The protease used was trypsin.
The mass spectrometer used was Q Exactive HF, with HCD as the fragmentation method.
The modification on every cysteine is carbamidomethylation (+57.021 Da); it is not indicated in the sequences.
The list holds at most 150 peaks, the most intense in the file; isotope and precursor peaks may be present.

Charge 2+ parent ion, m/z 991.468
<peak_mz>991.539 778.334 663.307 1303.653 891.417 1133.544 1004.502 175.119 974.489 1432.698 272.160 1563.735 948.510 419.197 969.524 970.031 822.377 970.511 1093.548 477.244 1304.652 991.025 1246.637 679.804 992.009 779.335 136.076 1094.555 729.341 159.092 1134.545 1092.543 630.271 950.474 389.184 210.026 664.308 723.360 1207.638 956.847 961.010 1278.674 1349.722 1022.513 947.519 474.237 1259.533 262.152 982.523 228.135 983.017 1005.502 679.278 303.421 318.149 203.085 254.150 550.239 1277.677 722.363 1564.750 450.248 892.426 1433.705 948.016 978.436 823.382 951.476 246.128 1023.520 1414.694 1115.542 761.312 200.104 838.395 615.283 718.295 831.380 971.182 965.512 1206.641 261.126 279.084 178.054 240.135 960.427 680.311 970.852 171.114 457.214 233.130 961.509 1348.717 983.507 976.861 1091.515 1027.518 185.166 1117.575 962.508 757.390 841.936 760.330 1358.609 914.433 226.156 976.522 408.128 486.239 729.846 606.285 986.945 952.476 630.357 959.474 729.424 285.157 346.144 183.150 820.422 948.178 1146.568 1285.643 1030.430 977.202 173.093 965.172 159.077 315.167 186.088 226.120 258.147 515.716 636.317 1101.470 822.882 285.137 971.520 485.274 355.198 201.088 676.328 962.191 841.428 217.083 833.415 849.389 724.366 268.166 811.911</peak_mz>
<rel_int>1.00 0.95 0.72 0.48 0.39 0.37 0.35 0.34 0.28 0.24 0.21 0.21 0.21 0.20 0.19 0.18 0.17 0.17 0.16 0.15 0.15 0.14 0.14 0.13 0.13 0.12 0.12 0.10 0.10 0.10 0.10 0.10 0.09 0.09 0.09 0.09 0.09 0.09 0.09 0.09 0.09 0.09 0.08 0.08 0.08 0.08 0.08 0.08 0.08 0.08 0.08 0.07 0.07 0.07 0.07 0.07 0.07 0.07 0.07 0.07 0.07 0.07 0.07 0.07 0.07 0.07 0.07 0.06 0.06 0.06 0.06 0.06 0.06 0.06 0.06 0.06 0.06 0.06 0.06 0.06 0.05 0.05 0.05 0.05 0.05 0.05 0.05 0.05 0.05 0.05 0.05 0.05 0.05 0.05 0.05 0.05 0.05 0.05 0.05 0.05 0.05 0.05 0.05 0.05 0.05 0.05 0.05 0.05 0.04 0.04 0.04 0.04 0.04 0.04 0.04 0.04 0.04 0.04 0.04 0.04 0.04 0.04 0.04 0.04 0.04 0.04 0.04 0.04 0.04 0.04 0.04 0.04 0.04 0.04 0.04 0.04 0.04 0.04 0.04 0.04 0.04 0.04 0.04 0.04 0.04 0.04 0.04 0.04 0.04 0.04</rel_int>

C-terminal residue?
Arginine (R).

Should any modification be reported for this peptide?
Yes, record oxidation on M4 and deamidation on N12.

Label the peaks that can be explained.
175.119 (y1 +R), 262.152 (y2 +S), 477.244 (y4 +SQ), 606.285 (y5 +E), 663.307 (y6 +G), 778.334 (y7 +N(deam)), 891.417 (y8 +I), 1004.502 (y9 +L), 1133.544 (y10 +E), 1246.637 (y11 +L), 1303.653 (y12 +G), 1432.698 (y13 +E), 1563.735 (y14 +M), 159.077 (b2 +TG), 272.160 (b3 +L), 419.197 (b4 +M(ox)), 550.239 (b5 +M), 679.278 (b6 +E), 849.389 (b8 +GL), 978.436 (b9 +E), 1091.515 (b10 +L), 760.330 (y7-H2O), 761.312 (y7-NH3), 1115.542 (y10-H2O), 1285.643 (y12-H2O), 1414.694 (y13-H2O), 254.150 (b3-H2O), 355.198 (b4-CH4SO), 486.239 (b5-CH4SO), 615.283 (b6-CH4SO), 718.295 (b7-H2O), 831.380 (b8-H2O), 914.433 (b9-CH4SO), 960.427 (b9-H2O), 1027.518 (b10-CH4SO), 959.474 (precursor-CH4SO²⁺), 171.114 (int. GL), 217.083 (int. ES), 261.126 (int. LM(ox)), 279.084 (int. M(ox)M), 318.149 (int. GLM(ox)), 408.128 (int. M(ox)ME), 664.308 (y6 M+1), 779.335 (y7 M+1), 892.426 (y8 M+1), 1005.502 (y9 M+1), 1134.545 (y10 M+1), 1304.652 (y12 M+1), 1433.705 (y13 M+1), 1564.750 (y14 M+1)

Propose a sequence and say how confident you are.
TGLM(ox)MEGLELIN(deam)GESQSR
Conf.: confident
Runners-up: none found

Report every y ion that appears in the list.
y1, y2, y4, y5, y6, y7, y8, y9, y10, y11, y12, y13 and y14.